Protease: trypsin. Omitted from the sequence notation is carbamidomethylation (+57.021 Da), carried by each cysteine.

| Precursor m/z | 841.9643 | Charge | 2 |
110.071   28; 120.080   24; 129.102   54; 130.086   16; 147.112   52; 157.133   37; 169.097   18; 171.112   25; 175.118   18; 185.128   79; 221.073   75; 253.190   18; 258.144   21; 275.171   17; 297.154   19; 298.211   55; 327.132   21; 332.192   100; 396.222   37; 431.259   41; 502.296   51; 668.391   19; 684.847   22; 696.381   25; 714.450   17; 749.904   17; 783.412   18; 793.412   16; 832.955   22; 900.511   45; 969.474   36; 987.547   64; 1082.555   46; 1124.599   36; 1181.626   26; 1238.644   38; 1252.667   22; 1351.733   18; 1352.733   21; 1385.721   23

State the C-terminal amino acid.
Lysine, i.e. K.

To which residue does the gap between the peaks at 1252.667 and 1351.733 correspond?
For a gap of 99.066, the match is valine (V), with residue mass 99.068.

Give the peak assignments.
* 332.192 = y3
* 185.128 = b2
* 987.547 = y10
* 298.211 = b3
* 129.102 = y1-H2O
* 147.112 = y1
* 502.296 = y5
* 1082.555 = b10
* 900.511 = y9
* 431.259 = y4
* 1238.644 = y12
* 157.133 = a2
* 1124.599 = y11
* 969.474 = b9
* 110.071 = immonium H
* 1181.626 = b11
* 171.112 = int. VA
* 696.381 = b6
* 120.080 = immonium F
* 1385.721 = y13
* 832.955 = parent-H2O^2
* 1252.667 = b12
* 684.847 = y13-NH3^2
* 258.144 = y2-NH3
* 1352.733 = b13 isotope
* 783.412 = b7
* 1351.733 = b13
* 275.171 = y2
* 714.450 = y7
* 749.904 = y14^2
* 130.086 = y1-NH3

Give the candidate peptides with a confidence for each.
1) AIIFNHSGEIVAVGQK (99%)

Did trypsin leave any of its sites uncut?
Zero.

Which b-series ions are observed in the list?
b2, b3, b6, b7, b9, b10, b11, b12 and b13.

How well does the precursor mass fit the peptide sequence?
Referenced to the computed m/z of 841.9649, the error is -0.7 ppm.